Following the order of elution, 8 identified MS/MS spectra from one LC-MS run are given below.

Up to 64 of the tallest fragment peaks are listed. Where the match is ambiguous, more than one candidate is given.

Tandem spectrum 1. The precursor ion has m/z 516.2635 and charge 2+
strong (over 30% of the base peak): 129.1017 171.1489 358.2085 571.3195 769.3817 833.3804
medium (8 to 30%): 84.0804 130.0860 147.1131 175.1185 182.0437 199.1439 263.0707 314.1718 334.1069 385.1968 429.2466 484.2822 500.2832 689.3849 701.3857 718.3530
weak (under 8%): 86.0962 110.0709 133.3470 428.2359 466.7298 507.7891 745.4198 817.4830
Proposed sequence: VVDM[+15.9949]AAAPGGK
How sure: 99%
Alternative assignments: none
Theoretical neutral mass: 1030.5117 Da
Intensity explained: 80%
Source protein: NOL1/NOP2/sun family protein (TGME49_288530, S8EZR0)
Ions assigned:
imm(K-17): 84.0804
y1-18: 129.1017
y1-17: 130.0860
y1: 147.1131
a2: 171.1489
b2: 199.1439
internal-DM[+15.9949]: 263.0707
b3: 314.1718
internal-DM[+15.9949]A: 334.1069
y4: 358.2085
y5: 429.2466
y10^2+: 466.7298
y6: 500.2832
y7: 571.3195
y8: 718.3530
y9-64: 769.3817
y9: 833.3804

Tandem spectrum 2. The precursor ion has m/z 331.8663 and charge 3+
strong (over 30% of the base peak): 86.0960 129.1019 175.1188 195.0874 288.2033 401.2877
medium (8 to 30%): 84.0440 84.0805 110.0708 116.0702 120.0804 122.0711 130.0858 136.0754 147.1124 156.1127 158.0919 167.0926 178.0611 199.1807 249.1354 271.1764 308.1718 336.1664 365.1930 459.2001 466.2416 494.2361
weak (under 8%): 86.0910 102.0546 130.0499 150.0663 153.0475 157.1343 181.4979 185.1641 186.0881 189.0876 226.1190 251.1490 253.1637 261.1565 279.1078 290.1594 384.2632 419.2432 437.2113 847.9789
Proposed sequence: GHLGEVLLR
How sure: 99%
Alternative assignments: none
Theoretical neutral mass: 992.5767 Da
Intensity explained: 66%
Source protein: Sm protein F (TGME49_213410, A0A125YSB4)
Ions assigned:
imm(E-18): 84.0440
imm(L/I): 86.0960
imm(E): 102.0546
imm(H): 110.0708
y1-17: 158.0919
a2: 167.0926
y1: 175.1188
b2: 195.0874
internal-HL: 251.1490
y2-17: 271.1764
y2: 288.2033
b3-18: 290.1594
b3: 308.1718
b4: 365.1930
y3-17: 384.2632
y3: 401.2877
internal-HLGE: 437.2113
a5: 466.2416
b5: 494.2361

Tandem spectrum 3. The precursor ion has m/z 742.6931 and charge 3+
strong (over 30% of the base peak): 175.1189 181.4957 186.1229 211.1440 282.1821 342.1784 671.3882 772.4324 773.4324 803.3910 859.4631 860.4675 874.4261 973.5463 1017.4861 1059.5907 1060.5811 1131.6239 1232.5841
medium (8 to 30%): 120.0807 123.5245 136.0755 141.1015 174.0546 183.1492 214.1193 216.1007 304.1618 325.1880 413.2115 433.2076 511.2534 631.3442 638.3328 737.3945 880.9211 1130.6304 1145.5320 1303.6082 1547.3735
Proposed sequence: NVQAPAGLADASQEAGDVVEER
How sure: 90%
Alternative assignments: none
Theoretical neutral mass: 2225.0560 Da
Intensity explained: 28%
Source protein: Transmembrane protein (TGME49_323110, S8FZ59)
Ions assigned:
y1: 175.1189
a2: 186.1229
b2: 214.1193
y2: 304.1618
b3: 342.1784
b4: 413.2115
y3: 433.2076
y5: 631.3442
b7: 638.3328
y7: 803.3910
y8: 874.4261

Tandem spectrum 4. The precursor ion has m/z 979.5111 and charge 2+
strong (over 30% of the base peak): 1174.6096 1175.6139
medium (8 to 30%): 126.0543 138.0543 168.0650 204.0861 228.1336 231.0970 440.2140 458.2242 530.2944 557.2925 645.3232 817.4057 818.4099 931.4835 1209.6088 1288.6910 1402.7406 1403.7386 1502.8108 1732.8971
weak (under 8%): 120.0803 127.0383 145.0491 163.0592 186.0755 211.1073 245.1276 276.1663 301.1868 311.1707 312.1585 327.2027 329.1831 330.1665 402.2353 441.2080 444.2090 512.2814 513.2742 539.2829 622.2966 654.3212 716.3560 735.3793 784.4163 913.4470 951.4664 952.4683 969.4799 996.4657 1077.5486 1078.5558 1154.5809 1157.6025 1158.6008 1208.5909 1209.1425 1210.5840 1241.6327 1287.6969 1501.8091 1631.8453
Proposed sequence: VQTEVNLPFITADQTGPK
How sure: 99%
Alternative assignments: none
Theoretical neutral mass: 1957.0157 Da
Intensity explained: 34%
Source protein: Heat shock protein (TGME49_251780, A0A125YYP6)
Ions assigned:
imm(F): 120.0803
b2-17: 211.1073
b2: 228.1336
y3: 301.1868
b3-18: 311.1707
b3-17: 312.1585
internal-VNL: 327.2027
b3: 329.1831
internal-TEV: 330.1665
y4: 402.2353
b4-18: 440.2140
internal-TEVN: 444.2090
b4: 458.2242
y5-18: 512.2814
y5: 530.2944
y10^2+: 539.2829
b5: 557.2925
y6: 645.3232
y7: 716.3560
b7: 784.4163
y8: 817.4057
y10: 1077.5486
y10 isotope: 1078.5558
y11: 1174.6096
y12: 1287.6969

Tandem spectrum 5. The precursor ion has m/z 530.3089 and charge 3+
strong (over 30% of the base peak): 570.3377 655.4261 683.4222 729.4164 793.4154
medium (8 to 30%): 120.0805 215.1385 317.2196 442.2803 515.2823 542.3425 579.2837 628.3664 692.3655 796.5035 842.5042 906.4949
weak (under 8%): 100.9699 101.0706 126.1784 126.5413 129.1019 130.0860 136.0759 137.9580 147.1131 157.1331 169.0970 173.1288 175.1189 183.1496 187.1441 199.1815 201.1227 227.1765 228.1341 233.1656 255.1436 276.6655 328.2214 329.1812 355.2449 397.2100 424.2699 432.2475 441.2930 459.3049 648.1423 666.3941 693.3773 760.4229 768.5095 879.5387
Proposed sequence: RVVSQLLTLM[+15.9949]DGLK
How sure: 99%
Alternative assignments: none
Theoretical neutral mass: 1587.9018 Da
Intensity explained: 88%
Source protein: Cell division protein CDC48CY (CDC48CY, A0A125YX45)
Ions assigned:
imm(Q): 101.0706
b2-17^2+: 120.0805
y1-18: 129.1019
y1-17: 130.0860
y1: 147.1131
internal-LT-28: 187.1441
internal-LL-28: 199.1815
internal-LT: 215.1385
internal-LL: 227.1765
b5-18^2+: 276.6655
y3: 317.2196
internal-LLT: 328.2214
internal-SQL: 329.1812
b3: 355.2449
y7^2+: 397.2100
b4-18: 424.2699
y4: 432.2475
b4: 442.2803
y5-64: 515.2823
a5: 542.3425
b5: 570.3377
y5: 579.2837
y6-64: 628.3664
a6: 655.4261
b6-17: 666.3941
b6: 683.4222
y6: 692.3655
y7-64: 729.4164
a7: 768.5095
y7: 793.4154
b7: 796.5035
y8-64: 842.5042
b8-18: 879.5387
y8: 906.4949

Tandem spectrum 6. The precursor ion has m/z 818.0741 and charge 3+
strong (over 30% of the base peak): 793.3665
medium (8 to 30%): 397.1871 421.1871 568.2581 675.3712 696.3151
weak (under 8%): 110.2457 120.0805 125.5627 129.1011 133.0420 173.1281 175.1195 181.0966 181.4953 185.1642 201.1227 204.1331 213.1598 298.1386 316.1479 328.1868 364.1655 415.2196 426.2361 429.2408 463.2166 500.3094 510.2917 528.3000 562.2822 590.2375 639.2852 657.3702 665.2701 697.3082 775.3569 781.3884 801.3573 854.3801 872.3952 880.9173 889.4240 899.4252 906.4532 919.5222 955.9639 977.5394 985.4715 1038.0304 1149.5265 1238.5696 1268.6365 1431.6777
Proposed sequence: VLDSLFPTVQGGTC[+57.0215]AIPGAFGC[+57.0215]GK
How sure: 99%
Alternative assignments: none
Theoretical neutral mass: 2451.1927 Da
Intensity explained: 73%
Source protein: H(+)-transporting two-sector ATPase (TGME49_256970, A0A125YNI8)
Ions assigned:
imm(F): 120.0805
y1-18: 129.1011
imm(C(cam)): 133.0420
internal-SL-28: 173.1281
a2: 185.1642
internal-SL: 201.1227
y2: 204.1331
b2: 213.1598
internal-LDS-18: 298.1386
internal-LDS: 316.1479
b3: 328.1868
y3: 364.1655
y8^2+: 397.1871
b4: 415.2196
y4: 421.1871
internal-PTVQ: 426.2361
internal-DSLF: 463.2166
a5: 500.3094
b5-18: 510.2917
b5: 528.3000
y5: 568.2581
internal-PGAFGC[+57.0215]: 590.2375
b6: 675.3712
y7: 696.3151
y8: 793.3665
y18-17^2+: 880.9173
y18^2+: 889.4240
y9: 906.4532
y12: 1238.5696

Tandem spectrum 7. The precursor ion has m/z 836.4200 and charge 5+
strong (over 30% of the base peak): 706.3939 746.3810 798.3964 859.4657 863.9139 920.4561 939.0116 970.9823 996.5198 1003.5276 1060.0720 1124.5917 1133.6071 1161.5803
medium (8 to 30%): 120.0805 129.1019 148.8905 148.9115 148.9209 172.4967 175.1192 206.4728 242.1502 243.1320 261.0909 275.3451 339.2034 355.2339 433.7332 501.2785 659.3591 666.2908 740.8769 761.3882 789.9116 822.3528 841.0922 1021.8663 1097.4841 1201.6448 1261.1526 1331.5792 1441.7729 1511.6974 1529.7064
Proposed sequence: ESFNHPQFQTDVVKPLQLETIMDQEVQHLSGGELQR
How sure: 90%
Alternative assignments: none
Theoretical neutral mass: 4177.0539 Da
Intensity explained: 64%
Source protein: ATP-binding cassette sub-family E member 1, putative (TGME49_216790, A0A125YMA1)
Ions assigned:
imm(F): 120.0805
y1: 175.1192
internal-LQ: 242.1502
internal-PLQ: 339.2034
internal-LQL: 355.2339
y6: 659.3591
b11^2+: 666.2908
y13^2+: 740.8769
y7: 746.3810
y14^2+: 798.3964
b7-18: 822.3528
y22^3+: 841.0922
y8: 859.4657
y15^2+: 863.9139
y16^2+: 920.4561
y17^2+: 970.9823
y9: 996.5198
y27^3+: 1021.8663
b9-18: 1097.4841
y10: 1124.5917
b20-17^2+: 1161.5803
y22^2+: 1261.1526
b11: 1331.5792
b13-18: 1511.6974
b13: 1529.7064

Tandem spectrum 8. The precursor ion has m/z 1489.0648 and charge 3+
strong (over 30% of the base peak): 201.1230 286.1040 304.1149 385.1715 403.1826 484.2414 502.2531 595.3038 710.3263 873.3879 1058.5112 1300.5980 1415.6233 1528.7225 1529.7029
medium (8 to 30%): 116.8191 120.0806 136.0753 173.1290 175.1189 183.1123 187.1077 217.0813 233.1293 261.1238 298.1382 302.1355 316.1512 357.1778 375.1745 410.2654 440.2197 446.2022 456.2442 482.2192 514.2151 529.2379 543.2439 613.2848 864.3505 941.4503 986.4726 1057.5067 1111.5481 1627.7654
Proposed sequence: VSDTVVEPYNATLSVHQLVENADEVQVIDNEALYDIC[+57.0215]FR
How sure: 90%
Alternative assignments: none
Theoretical neutral mass: 4464.1431 Da
Intensity explained: 87%
Source protein: Tubulin beta chain (P10878)
Ions assigned:
imm(F): 120.0806
imm(Y): 136.0753
internal-TV-28: 173.1290
y1: 175.1189
internal-TV-18: 183.1123
b2: 187.1077
internal-TV: 201.1230
internal-DT: 217.0813
internal-PY-28: 233.1293
internal-PY: 261.1238
internal-SDT-18: 286.1040
internal-DTV-18: 298.1382
b3: 302.1355
internal-SDT: 304.1149
internal-DTV: 316.1512
internal-EVQ: 357.1778
b4-18: 385.1715
b4: 403.1826
internal-PYNA: 446.2022
internal-LVEN: 456.2442
y3: 482.2192
b5-18: 484.2414
b5: 502.2531
y4: 595.3038
y5: 710.3263
y6: 873.3879
y7: 986.4726
y8: 1057.5067
y8 isotope: 1058.5112
y10: 1300.5980
y11: 1415.6233
y12: 1528.7225
y26-18^2+: 1529.7029
y13: 1627.7654

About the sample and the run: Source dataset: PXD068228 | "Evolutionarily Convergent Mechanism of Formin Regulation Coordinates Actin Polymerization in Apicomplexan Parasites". The material is from Toxoplasma gondii ME49. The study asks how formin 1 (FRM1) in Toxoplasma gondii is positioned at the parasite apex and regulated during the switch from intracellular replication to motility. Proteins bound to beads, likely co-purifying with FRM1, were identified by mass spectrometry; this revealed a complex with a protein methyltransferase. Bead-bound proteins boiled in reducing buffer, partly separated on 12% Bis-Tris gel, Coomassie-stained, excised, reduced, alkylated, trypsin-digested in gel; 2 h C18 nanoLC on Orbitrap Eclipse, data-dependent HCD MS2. Recorded for this sample: strain: ME49; extract: in-gel tryptic digest. Enzyme: trypsin. Acquired on Orbitrap Eclipse.